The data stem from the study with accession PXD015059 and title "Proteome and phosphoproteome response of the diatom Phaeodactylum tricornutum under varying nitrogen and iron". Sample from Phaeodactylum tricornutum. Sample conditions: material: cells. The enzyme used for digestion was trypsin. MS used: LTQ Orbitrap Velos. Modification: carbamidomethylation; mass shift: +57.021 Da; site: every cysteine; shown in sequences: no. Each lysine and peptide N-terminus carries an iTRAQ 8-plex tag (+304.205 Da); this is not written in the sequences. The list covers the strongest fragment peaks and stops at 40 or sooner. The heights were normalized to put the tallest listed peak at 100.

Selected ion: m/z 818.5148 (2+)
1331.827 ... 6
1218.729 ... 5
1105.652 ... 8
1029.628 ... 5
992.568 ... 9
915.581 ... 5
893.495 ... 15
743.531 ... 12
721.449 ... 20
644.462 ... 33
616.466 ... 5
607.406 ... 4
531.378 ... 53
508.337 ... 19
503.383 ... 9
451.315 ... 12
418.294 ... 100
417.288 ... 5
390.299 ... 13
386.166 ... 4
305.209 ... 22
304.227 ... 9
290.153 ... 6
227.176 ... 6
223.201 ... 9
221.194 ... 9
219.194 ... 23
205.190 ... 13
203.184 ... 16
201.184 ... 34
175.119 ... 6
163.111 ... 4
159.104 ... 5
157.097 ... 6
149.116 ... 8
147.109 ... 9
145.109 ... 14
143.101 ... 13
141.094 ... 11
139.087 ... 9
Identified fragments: 451.315 y_1 +K | 508.337 y_2 +G | 607.406 y_3 +V | 721.449 y_5 +GG | 893.495 y_7 +GD | 992.568 y_8 +V | 1105.652 y_9 +L | 1218.729 y_10 +I | 418.294 b_1 +L | 531.378 b_2 +I | 644.462 b_3 +L | 743.531 b_4 +V | 915.581 b_6 +GD | 1029.628 b_8 +GG | 390.299 a_1 | 503.383 a_2 | 616.466 a_3 | 157.097 internal VG | 227.176 internal IL | 305.209 whole tag
Interpretation: LILVGDGGVGK, 0.99
PTMs: only the fixed ones
Chemical formula: C60[13C]14H130N18[15N]2O20
Calculated mass: 1635.0181 Da
Precursor error: -1.8 ppm
Explained intensity: 63%
Source protein: GTP-binding nuclear protein (PTTT1_LOCUS23564, A0A8J9X2M1)
Protein's organism: Phaeodactylum tricornutum
Neutral mass: 1635.015 Da
Stretches of unproven order: G5-D6